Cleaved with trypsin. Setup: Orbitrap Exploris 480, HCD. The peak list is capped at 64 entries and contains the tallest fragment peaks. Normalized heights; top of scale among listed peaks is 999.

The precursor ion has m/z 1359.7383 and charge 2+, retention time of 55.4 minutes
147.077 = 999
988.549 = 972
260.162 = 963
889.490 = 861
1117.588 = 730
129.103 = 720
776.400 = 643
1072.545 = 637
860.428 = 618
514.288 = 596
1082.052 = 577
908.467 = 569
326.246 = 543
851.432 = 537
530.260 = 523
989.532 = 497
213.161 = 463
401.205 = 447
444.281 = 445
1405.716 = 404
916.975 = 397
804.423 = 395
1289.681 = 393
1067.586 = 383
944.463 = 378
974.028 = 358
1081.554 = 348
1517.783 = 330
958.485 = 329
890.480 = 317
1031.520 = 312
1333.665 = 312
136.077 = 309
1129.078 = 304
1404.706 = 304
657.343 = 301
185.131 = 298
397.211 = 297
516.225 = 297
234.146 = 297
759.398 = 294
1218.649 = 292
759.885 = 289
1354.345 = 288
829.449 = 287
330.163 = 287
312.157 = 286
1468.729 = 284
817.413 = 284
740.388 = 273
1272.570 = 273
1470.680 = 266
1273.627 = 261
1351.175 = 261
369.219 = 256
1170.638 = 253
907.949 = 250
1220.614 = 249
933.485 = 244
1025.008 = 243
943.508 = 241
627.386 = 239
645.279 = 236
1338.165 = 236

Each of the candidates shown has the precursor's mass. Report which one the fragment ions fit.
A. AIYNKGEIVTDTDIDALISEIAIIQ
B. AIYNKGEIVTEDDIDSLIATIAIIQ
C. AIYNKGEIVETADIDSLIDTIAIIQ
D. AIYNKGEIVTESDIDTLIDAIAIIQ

C. Looking at matched b and y ions, we get 10 for A, 10 for B, 16 for C and 9 for D.

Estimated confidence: secure, 99%
Fragment annotation: 136.077 -> Imm-Y | 147.077 -> y1+ | 185.131 -> b2+ | 213.161 -> int IV | 260.162 -> y2+ | 401.205 -> int VETA | 444.281 -> y4+ | 759.398 -> b14++ | 776.400 -> b7+ | 851.432 -> b16-H2O++ | 860.428 -> b16++ | 889.490 -> b8+ | 908.467 -> b17-NH3++ | 916.975 -> b17++ | 988.549 -> b9+ | 1072.545 -> b20-H2O++ | 1081.554 -> b20++ | 1082.052 -> b20++ isotope | 1117.588 -> b10+ | 1129.078 -> b21-H2O++ | 1218.649 -> b11+ | 1289.681 -> b12+ | 1404.706 -> b13+ | 1405.716 -> b13+ isotope | 1517.783 -> b14+